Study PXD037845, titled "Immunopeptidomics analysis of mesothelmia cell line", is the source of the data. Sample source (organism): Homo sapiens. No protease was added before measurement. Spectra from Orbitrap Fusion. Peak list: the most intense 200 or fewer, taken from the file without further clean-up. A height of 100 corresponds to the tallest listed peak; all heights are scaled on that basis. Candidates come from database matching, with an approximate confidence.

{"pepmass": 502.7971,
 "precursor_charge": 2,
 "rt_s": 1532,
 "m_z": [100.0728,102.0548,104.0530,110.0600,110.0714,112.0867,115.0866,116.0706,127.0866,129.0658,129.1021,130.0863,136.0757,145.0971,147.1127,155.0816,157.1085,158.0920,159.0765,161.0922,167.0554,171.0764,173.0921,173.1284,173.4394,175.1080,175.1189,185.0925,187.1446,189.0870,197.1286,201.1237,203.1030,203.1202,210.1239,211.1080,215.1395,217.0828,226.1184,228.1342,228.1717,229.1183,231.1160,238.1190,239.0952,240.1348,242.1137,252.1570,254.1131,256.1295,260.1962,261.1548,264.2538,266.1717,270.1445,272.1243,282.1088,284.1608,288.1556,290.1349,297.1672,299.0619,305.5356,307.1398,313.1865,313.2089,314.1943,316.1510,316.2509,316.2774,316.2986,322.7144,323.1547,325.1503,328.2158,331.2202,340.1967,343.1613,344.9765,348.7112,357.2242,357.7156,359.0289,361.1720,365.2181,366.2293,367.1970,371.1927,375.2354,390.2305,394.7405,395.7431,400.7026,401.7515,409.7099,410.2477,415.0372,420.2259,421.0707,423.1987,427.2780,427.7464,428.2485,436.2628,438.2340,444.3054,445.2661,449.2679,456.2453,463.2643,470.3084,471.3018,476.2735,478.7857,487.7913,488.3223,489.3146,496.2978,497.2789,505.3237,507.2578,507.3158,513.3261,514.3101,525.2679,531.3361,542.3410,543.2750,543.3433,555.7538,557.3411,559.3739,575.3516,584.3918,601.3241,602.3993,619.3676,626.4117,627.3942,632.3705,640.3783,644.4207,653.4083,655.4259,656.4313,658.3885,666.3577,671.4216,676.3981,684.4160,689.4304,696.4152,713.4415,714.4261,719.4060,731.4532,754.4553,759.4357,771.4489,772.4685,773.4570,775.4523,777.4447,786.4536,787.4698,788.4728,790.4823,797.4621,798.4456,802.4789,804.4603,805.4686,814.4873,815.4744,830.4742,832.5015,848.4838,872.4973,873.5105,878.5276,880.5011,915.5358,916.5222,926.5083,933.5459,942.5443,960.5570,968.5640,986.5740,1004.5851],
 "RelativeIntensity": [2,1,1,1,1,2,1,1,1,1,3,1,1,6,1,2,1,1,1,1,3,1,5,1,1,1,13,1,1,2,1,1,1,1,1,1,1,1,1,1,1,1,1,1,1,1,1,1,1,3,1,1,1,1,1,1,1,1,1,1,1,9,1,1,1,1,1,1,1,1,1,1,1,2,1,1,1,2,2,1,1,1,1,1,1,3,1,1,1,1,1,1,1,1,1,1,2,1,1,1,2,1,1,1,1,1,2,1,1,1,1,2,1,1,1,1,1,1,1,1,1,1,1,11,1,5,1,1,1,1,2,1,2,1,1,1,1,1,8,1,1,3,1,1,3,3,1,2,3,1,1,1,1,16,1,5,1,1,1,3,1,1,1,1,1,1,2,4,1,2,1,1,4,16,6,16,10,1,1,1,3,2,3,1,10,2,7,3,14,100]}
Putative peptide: ATTSLSLRR
Probability: 0.99
Chemical formula: C41H77N15O14
Calculated mass: 1003.5774 Da
Error: +2.2 ppm
Intensity explained: 65%
Observed mass: 1003.580 Da
Order not shown by the fragments: none
Fragment assignments:
1004.5851  precursor
832.5015  y7
714.4261  y6-NH3
815.4744  y7-NH3
175.1189  y1
514.3101  y4-NH3
933.5459  y8
627.3942  y5-NH3
830.4742  b8
145.0971  a2
731.4532  y6
173.0921  b2
531.3361  y4
814.4873  y7-H2O
256.1295  b3-H2O
916.5222  y8-NH3
644.4207  y5
366.2293  y6++
343.1613  b4-H2O
155.0816  b2-H2O
112.0867  imm. R-NH3
189.0870  internal TS
427.2780  y3-NH3
915.5358  y8-H2O
802.4789  a8
173.1284  internal SL-CO
201.1237  internal SL
357.2242  y6-H2O++
171.0764  internal TS-H2O
185.0925  internal TT-H2O
175.1080  internal TT-CO
444.3054  y3
322.7144  y5++
203.1030  internal TT
161.0922  internal TS-CO
272.1243  internal TTS-H2O
314.1943  y2-NH3
470.3084  internal LSLR
513.3261  y4-H2O
158.0920  y1-NH3
713.4415  y6-H2O
157.1085  y1-H2O
456.2453  b5-H2O
361.1720  b4
331.2202  y2
266.1717  y4++
288.1556  internal SLS
626.4117  y5-H2O
543.2750  b6-H2O
270.1445  internal SLS-H2O
357.7156  y6-NH3++
313.2089  y2-H2O
290.1349  internal TTS